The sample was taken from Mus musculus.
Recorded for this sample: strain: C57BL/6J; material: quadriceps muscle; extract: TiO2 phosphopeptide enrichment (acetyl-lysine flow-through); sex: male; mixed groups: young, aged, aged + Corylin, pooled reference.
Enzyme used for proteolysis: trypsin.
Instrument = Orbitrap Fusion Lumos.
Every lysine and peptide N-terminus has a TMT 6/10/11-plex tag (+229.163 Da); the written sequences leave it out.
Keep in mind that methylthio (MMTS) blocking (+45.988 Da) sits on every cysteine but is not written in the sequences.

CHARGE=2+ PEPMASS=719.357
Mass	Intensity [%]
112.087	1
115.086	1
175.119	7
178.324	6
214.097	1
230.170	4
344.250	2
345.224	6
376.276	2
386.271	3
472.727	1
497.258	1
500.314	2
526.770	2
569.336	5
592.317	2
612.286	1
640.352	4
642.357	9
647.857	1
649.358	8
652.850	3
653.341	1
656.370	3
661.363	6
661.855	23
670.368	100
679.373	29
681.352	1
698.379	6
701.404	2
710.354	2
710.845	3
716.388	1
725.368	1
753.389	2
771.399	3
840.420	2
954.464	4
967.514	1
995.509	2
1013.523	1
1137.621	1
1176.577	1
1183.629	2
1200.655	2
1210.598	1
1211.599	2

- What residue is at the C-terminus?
  Arginine [R].

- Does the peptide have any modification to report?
  Yes, it has phosphorylation on S3.

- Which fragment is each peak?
  112.087 is imm R-NH3 | 175.119 is y1 | 230.170 is tag ion | 345.224 is y3 | 386.271 is b1 | 500.314 is b2 | 526.770 is b8-H3PO4++ | 569.336 is b3-H3PO4 | 642.357 is y6 | 670.368 is parent-H3PO4++ | 698.379 is b4-H3PO4 | 710.354 is parent-H2O++ | 710.845 is parent-NH3++ | 753.389 is y7-H2O | 771.399 is y7 | 840.420 is y8-H3PO4 | 954.464 is y9-H3PO4 | 995.509 is b7-H3PO4

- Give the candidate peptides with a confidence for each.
  RNS[Phospho]EPAEGLR (prob. 99%)